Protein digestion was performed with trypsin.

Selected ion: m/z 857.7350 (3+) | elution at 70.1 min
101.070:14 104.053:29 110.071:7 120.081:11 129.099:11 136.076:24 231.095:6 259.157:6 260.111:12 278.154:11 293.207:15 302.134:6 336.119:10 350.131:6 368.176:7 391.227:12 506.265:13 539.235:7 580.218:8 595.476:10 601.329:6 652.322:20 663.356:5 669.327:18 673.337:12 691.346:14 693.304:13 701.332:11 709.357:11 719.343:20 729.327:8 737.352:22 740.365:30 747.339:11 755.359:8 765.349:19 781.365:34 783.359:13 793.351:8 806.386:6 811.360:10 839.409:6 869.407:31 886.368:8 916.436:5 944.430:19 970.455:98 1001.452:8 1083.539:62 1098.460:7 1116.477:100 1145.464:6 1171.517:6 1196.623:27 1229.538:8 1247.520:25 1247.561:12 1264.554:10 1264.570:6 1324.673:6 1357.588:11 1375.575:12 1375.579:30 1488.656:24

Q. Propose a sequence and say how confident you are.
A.
1) MVHNGIEYGDMQLITEAYDIMK, 0.99

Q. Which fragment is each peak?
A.
- 101.070: Q immonium
- 104.053: M immonium
- 110.071: H immonium
- 136.076: Y immonium
- 231.095: int(TE)
- 278.154: y(2)
- 302.134: int(TEA)
- 336.119: int(YGD)
- 368.176: b(3)
- 506.265: y(4)
- 539.235: b(5)
- 652.322: b(6)
- 669.327: y(5)
- 740.365: y(6)
- 781.365: b(7)
- 869.407: y(7)
- 916.436: a(8)
- 944.430: b(8)
- 970.455: y(8)
- 1001.452: b(9)
- 1083.539: y(9)
- 1098.460: b(10)-H2O
- 1116.477: b(10)
- 1196.623: y(10)
- 1247.520: b(11)
- 1324.673: y(11)
- 1375.579: b(12)
- 1488.656: b(13)

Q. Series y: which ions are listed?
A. y2, y4, y5, y6, y7, y8, y9, y10 and y11.

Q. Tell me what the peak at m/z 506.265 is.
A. The ion observed at m/z 506.265 is y(4). It represents the last 4 residues (DIMK), charge 1+.